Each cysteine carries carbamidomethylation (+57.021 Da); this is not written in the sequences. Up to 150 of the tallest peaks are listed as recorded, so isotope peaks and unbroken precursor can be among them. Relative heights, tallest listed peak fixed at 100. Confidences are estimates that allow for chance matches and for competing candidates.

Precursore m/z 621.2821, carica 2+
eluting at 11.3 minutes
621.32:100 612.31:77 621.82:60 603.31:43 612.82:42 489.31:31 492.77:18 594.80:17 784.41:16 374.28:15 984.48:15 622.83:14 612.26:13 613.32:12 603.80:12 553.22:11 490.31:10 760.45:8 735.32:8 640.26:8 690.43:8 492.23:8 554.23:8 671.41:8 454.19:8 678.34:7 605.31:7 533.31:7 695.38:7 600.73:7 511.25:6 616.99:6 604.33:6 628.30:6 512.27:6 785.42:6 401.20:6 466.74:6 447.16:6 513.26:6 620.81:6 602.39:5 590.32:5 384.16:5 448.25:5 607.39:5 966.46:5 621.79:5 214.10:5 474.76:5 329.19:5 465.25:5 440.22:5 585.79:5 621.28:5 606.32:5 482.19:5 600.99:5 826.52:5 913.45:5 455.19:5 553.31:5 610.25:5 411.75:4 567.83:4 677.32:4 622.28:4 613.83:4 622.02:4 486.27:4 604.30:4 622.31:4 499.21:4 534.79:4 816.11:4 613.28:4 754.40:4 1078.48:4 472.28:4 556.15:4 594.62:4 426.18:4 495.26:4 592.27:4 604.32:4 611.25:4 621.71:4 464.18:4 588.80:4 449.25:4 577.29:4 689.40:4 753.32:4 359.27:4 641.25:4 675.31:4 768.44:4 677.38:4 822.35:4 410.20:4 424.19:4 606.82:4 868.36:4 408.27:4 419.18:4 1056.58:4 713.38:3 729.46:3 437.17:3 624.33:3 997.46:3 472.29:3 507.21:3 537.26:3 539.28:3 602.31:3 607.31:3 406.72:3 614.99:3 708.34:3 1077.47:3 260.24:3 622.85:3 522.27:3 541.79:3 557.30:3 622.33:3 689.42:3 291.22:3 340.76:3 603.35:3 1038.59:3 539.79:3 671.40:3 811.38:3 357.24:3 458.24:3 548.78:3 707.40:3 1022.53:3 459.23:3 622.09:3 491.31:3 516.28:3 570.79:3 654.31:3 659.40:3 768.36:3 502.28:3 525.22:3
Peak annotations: 260.24: y2, 329.19: b3, 374.28: y3, 454.19: a4, 464.18: b4-H2O, 465.25: b4-NH3, 472.28: y4-NH3, 482.19: b4, 489.31: y4, 490.31: y4+i, 492.77: y9(2+), 553.22: b5, 602.39: y5, 612.31: precursor-H2O(2+), 640.26: b6, 641.25: b6+i, 671.41: y6-H2O, 689.40: y6, 735.32: b7-H2O, 753.32: b7, 760.45: y7, 868.36: b8, 913.45: y8, 966.46: y9-H2O, 984.48: y9, 1077.47: b10-H2O, 1078.48: b10-NH3
Proposed peptide: EQAEASIDNLK plus an aluminium ion in place of three protons (+23.958 Da), site not determined (0.90)

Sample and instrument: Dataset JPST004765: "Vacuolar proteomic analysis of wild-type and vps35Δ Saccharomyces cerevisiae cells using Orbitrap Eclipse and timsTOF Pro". The sample is from Saccharomyces cerevisiae. Label-free proteomics of vacuoles isolated from wild-type and vps35Δ (retromer-deficient) Saccharomyces cerevisiae BY4741 cells harvested at stationary phase. The aim is to identify retromer cargoes that accumulate on vacuoles when retromer fails and that promote vacuolar membrane curvature linked to lipid droplet degradation. Sample details: strain: BY4741; material: isolated vacuoles; genotype: vps35 deletion; time: stationary phase. Proteolysis: trypsin. Expect fragment mass errors of up to 0.5 m/z.